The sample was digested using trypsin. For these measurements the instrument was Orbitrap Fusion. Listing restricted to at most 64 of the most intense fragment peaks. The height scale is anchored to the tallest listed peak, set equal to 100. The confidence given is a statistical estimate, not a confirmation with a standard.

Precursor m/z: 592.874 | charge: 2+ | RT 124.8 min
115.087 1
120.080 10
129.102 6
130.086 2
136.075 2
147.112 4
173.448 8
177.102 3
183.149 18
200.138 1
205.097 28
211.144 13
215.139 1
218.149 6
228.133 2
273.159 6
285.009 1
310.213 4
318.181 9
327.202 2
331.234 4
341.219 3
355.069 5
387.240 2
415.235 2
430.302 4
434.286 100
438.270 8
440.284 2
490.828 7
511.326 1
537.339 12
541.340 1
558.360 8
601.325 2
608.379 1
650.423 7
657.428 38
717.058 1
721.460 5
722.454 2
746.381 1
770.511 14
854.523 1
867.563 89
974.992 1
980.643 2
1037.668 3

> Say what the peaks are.
y1 at 147.11; y2 at 218.15; y3 at 331.23; y4 at 430.30; y5 at 558.36; y6 at 657.43; y7 at 770.51; y8 at 867.56; y8^2 at 434.29; y9 at 980.64; y9^2 at 490.83; y10 at 1037.67; b2 at 205.10; b3 at 318.18; b4 at 415.24; y1-H2O at 129.10; y1-NH3 at 130.09; y2-H2O at 200.14; a2 at 177.10; a4 at 387.24; int LP-CO at 183.15; int LP at 211.14; int VQ at 228.13; int PIV at 310.21; int VQV at 327.20; int IVQ at 341.22; int PIVQ at 438.27; int IVQV at 440.28; int PIVQV at 537.34; int PIVQVI at 650.42; imm(F) at 120.08

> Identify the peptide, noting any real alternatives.
FGLPIVQVIAK
Probability: 99%